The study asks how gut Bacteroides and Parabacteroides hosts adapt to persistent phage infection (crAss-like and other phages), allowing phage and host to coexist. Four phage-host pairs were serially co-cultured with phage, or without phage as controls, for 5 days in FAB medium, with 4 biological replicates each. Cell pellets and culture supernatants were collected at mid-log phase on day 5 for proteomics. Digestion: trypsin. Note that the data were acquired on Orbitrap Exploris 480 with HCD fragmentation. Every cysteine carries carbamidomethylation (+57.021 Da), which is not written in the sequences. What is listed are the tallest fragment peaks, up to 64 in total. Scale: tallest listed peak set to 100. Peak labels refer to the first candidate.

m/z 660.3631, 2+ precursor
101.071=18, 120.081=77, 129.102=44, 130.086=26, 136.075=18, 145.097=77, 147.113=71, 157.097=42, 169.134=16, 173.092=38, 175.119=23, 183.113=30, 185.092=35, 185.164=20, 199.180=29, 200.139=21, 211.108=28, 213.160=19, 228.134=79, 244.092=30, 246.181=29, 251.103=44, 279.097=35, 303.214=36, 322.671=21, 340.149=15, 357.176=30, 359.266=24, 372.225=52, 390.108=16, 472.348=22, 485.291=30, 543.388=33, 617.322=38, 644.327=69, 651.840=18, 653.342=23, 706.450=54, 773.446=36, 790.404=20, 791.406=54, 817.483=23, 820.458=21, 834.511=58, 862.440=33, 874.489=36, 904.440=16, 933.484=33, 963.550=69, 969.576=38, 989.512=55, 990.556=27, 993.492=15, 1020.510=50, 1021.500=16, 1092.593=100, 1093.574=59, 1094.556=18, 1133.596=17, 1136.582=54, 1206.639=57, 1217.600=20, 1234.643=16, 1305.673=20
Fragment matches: 1092.59 [y(9)]; 228.13 [b(2)]; 147.11 [y(1)]; 963.55 [y(8)]; 834.51 [y(7)]; 1206.64 [y(10)]; 706.45 [y(6)]; 129.10 [y(1)-H2O]; 543.39 [y(5)]; 357.18 [b(3)]; 246.18 [y(2)]; 211.11 [b(2)-NH3]; 130.09 [y(1)-NH3]; 359.27 [y(3)]; 817.48 [y(7)-NH3]; 472.35 [y(4)]; 200.14 [a(2)]; 101.07 [imm(Q)]; 136.08 [imm(Y)]; 340.15 [b(3)-NH3]
ID: INEEQYALLVK [0.99]
Monoisotopic mass: 1318.7133 Da
Mass error: -1.2 ppm
Bonds covered: 10 of 10
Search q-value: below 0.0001
Organism: Bacteroides intestinalis
Measured neutral mass: 1318.712 Da
Order not shown by the fragments: none
Probable second peptide in the scan: TANDCIATLSAAFPEDKR (3+, m/z 660.65): 173.09 [b(2)]; 175.12 [y(1)]; 303.21 [y(2)]; 791.41 [y(6)]; 862.44 [y(7)]; 933.48 [y(8)]; 1020.51 [y(9)]; 1133.60 [y(10)]; 1234.64 [y(11)]; 1305.67 [y(12)]